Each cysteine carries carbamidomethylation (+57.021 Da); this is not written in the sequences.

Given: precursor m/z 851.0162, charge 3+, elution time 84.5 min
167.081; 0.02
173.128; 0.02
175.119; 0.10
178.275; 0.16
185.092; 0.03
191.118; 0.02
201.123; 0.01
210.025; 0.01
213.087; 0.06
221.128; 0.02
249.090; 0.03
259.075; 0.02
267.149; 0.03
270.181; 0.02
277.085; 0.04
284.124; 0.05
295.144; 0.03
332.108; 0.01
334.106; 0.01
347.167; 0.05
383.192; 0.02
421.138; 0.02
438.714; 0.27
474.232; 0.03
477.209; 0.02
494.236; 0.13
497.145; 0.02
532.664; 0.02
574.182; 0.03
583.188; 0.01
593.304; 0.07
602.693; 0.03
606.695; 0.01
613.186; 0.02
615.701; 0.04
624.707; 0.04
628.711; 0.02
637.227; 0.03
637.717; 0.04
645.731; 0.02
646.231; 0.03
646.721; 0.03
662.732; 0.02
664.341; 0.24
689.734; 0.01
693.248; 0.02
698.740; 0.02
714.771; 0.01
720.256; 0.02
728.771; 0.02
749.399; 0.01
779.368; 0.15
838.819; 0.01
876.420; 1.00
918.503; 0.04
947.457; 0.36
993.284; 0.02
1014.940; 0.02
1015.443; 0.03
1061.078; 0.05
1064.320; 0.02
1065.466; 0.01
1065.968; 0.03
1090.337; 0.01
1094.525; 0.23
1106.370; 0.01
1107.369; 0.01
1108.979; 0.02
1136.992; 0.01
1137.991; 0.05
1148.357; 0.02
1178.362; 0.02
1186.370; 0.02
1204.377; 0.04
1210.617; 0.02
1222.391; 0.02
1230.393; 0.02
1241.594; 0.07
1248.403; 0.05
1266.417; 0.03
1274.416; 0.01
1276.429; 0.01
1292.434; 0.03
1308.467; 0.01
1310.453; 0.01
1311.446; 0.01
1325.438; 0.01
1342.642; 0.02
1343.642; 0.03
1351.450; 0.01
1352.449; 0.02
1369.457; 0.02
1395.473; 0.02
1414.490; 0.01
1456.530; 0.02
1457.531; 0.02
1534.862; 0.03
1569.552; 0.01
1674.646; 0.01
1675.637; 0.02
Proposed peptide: M(+15.99)EGSTGFDGDATTFFAPDAVFGDR with an aluminium ion in place of three protons (+23.958 Da); the site is not settled
ID confidence: good
Protein: DNA replication licensing factor MCM3 (MCM3, P24279) | Position in protein: 1-24 | Measured neutral mass: 2550.027 Da
Explained peaks: y(1) (175.12); b(2)-CH4SO (213.09); a(2) (249.09); b(2)-H2O (259.08); internal FF-CO (267.15); b(2) (277.09); internal APD (284.12); internal FF (295.14); b(3) (334.11); y(3) (347.17); internal PDAV (383.19); b(4) (421.14); y(8)++ (438.71); y(9)++ (474.23); y(4)-NH3 (477.21); y(4) (494.24); y(5) (593.30); y(6) (664.34); y(7) (779.37); y(8) (876.42); y(9) (947.46); b(11)-H2O (1090.34); y(10) (1094.53); y(11) (1241.59); b(13)-H2O (1292.43); b(13) (1310.45); b(13) isotope (1311.45); y(12) (1342.64)

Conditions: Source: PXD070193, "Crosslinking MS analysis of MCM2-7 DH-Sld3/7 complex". The sample under study is from Saccharomyces cerevisiae. Digestion of the proteins employed trypsin. MS used: Orbitrap Fusion Lumos.